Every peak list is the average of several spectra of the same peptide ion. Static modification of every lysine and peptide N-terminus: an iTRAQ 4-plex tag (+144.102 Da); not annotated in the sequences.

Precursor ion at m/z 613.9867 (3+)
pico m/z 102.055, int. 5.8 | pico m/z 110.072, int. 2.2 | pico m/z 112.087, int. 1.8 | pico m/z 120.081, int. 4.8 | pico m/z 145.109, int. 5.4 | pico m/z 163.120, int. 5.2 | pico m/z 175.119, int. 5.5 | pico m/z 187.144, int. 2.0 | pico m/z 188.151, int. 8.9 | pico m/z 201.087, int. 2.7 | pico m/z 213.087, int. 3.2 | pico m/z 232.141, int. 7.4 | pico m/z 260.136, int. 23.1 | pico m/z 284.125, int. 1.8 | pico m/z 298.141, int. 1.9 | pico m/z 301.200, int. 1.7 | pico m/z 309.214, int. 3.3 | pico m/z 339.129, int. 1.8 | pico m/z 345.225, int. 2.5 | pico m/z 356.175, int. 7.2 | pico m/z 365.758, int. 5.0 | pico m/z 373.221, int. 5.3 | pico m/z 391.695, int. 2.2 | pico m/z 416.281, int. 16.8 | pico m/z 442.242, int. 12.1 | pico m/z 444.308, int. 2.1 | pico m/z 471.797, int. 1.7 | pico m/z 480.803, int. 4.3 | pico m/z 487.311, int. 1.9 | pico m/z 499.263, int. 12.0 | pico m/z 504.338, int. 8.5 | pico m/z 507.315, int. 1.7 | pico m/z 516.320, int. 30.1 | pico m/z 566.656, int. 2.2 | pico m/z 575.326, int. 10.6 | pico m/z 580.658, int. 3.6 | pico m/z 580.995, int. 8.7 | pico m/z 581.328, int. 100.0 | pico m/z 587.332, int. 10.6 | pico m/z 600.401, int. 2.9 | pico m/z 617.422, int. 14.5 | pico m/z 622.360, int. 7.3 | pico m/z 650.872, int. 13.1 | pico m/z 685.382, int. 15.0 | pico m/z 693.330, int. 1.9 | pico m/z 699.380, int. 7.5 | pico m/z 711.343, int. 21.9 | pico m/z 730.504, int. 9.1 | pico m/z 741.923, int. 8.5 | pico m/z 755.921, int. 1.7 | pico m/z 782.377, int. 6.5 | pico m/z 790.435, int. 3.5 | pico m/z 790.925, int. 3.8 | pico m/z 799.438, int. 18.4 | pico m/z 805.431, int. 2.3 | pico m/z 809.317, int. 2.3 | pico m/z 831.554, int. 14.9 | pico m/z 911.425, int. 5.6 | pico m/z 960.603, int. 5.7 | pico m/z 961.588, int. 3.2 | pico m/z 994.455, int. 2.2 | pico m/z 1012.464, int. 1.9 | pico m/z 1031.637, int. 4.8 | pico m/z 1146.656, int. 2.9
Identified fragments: imm. E at 102.055; imm. R-NH3 at 112.087; tag ion at 145.109; y1 at 175.119; internal AE at 201.087; internal PD at 213.087; y2 at 232.141; b1 at 260.136; internal PDA at 284.125; y4^2 at 309.214; a2 at 345.225; y5^2 at 365.758; b2 at 373.221; y6^2 at 416.281; b3-H3PO4 at 442.242; y7-H2O^2 at 471.797; y7^2 at 480.803; y3-NH3 at 487.311; b4-H3PO4 at 499.263; y3 at 504.338; y8-H2O^2 at 507.315; y8^2 at 516.320; prec-H3PO4^3 at 581.328; y4-NH3 at 600.401; y4 at 617.422; y10^2 at 622.360; y11^2 at 650.872; y12-H3PO4^2 at 685.382; b6-H3PO4 at 711.343; y5 at 730.504; y13-H3PO4^2 at 741.923; b12-H3PO4^2 at 755.921; b7-H3PO4 at 782.377; b6 at 809.317; y6 at 831.554; b8-H3PO4 at 911.425; y7 at 960.603; b9-H3PO4 at 1012.464; y8 at 1031.637; y9 at 1146.656
Call: DLS[Phospho]GPDAETLLKGR
Reliability: confident, 99%
Molecular formula: C70[13C]6H131N20[15N]2O28P
Calculated mass: 1838.9383 Da
Explained intensity: 77%
Bonds covered: 13 of 13
Protein: Tyrosine-protein phosphatase non-receptor type 6 (Ptpn6, P29351)
Position in protein: 8-21
Organism: Mus musculus

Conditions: Sample species: Mus musculus. For these spectra the fragmentation method was HCD.